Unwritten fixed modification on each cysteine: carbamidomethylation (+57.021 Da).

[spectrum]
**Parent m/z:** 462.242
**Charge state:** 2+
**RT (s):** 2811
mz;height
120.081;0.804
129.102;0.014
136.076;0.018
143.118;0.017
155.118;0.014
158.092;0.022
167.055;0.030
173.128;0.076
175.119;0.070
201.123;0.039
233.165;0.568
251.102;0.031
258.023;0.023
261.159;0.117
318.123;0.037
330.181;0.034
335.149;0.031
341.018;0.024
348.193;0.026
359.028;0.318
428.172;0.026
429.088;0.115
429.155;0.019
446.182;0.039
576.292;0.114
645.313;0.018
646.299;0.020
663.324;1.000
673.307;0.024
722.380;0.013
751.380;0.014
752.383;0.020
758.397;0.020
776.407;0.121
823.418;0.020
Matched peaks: 663.324 -> y5, 120.081 -> F immonium, 233.165 -> a2, 776.407 -> y6, 261.159 -> b2, 576.292 -> y4, 173.128 -> int(LS-CO), 175.119 -> y1, 446.182 -> y3-NH3, 201.123 -> int(LS), 318.123 -> y2-NH3, 330.181 -> b3-H2O, 335.149 -> y2, 348.193 -> b3, 158.092 -> y1-NH3, 758.397 -> y6-H2O, 646.299 -> y5-NH3, 645.313 -> y5-H2O
Candidates, best first: {"FLSIQCR": "high"}
PTMs: only the fixed ones
Formula: C40H66N12O11S
Calculated mass: 922.4695 Da
Matched intensity: 81%
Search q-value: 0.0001
Organism: Mus musculus

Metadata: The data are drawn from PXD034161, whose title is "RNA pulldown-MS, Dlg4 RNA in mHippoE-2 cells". Sampled organism(s): Mus musculus. The study seeks RNA-binding proteins that prefer m6A-modified RNA, using a biotinylated RNA bait from a known m6A site in the Dlg4 (PSD-95) mRNA 3'-UTR. Lysates of a mouse hippocampal cell line were pulled down with m6A-RNA, unmodified A-RNA or no RNA, and the eluates were compared by proteomics. The sample: strain: mHippoE-2; material: hippocampal cell line lysate; extract: RNA pulldown, streptavidin-agarose, biotin elution. The protein sample was treated with trypsin for digestion. The instrument in this experiment was Q Exactive HF.